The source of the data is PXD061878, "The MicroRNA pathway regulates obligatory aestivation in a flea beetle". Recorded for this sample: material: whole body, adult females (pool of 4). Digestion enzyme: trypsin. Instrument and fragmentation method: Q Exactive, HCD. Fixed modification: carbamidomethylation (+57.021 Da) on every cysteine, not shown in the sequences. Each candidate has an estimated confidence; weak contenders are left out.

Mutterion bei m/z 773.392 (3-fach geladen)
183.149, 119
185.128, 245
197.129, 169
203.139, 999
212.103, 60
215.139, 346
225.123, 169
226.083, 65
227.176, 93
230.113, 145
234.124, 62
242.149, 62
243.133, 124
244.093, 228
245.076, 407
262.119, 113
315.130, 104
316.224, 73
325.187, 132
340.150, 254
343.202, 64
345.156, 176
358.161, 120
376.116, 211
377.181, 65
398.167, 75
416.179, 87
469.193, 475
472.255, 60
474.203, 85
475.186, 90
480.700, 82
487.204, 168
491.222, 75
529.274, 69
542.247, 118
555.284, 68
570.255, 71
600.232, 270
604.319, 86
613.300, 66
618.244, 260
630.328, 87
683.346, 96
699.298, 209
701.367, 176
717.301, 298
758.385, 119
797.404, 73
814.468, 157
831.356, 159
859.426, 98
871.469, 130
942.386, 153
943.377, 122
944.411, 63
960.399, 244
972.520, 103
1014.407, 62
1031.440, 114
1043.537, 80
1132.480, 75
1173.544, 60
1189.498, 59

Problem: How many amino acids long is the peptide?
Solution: The peptide has 21 residues.

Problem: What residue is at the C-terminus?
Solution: L/I (leucine or isoleucine).

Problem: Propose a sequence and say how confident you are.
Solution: ELDEMVNEATGPINFTQLLAL 0.99

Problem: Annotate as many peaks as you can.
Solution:
ion	m/z
y2	203.139
y3	316.224
b2	243.133
b3	358.161
b4	487.204
b5	618.244
b7	831.356
b8	960.399
b9	1031.440
b10	1132.480
b11	1189.498
y2-H2O	185.128
b2-H2O	225.123
b3-H2O	340.150
b4-H2O	469.193
b5-H2O	600.232
b6-H2O	699.298
b8-H2O	942.386
b8-NH3	943.377
b9-NH3	1014.407
a2	215.139
int. TQ-H2O	212.103
int. NE-H2O	226.083
int. LL	227.176
int. TQ	230.113
int. NF-CO	234.124
int. QL	242.149
int. NE	244.093
int. DE	245.076
int. NF	262.119
int. NEA	315.130
int. PIN	325.187
int. MVN	345.156
int. DEM	376.116
int. FTQ	377.181
int. NEAT	416.179
int. PINF	472.255
int. EMVN	474.203
int. DEMV	475.186
int. NFTQ	491.222
int. PINFTQ	701.367